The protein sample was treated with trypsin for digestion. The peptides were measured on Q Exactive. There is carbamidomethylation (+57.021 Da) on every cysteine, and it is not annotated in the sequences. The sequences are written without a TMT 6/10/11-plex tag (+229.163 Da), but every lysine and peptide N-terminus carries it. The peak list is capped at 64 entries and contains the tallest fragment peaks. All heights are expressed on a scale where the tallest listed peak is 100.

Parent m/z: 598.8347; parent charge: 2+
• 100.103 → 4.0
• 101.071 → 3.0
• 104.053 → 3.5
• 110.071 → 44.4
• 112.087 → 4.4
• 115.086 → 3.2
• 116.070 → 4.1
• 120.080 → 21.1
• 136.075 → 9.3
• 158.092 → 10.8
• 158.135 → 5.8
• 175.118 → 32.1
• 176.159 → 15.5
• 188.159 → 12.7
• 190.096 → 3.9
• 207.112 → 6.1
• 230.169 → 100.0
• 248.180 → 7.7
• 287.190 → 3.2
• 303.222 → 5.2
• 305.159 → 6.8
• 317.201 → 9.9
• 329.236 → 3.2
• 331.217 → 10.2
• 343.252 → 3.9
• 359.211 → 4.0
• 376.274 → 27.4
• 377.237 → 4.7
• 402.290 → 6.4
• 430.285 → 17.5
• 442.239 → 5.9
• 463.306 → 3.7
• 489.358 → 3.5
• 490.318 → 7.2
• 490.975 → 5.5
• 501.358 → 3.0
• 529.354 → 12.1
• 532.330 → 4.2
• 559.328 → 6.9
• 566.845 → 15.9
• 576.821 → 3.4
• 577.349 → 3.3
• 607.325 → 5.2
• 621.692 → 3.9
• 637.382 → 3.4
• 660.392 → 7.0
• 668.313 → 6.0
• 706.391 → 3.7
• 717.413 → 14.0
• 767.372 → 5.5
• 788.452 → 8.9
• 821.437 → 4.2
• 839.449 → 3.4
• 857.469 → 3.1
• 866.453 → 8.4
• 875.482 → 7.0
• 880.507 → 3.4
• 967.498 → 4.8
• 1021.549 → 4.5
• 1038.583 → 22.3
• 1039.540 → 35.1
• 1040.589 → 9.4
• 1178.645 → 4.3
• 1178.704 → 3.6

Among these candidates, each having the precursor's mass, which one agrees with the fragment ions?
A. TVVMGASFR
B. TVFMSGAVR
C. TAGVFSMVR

Option A.

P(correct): 99%
Marked peaks: imm(M) 104.053; imm(R-NH3) 112.087; imm(F) 120.080; y1-NH3 158.092; y1 175.118; whole tag 230.169; a1 303.222; y2-NH3 305.159; b1 331.217; a2 402.290; b2 430.285; a3 501.358; b3 529.354; b4 660.392; y6 668.313; b5 717.413; b6 788.452; b7-H2O 857.469; y8 866.453; b7 875.482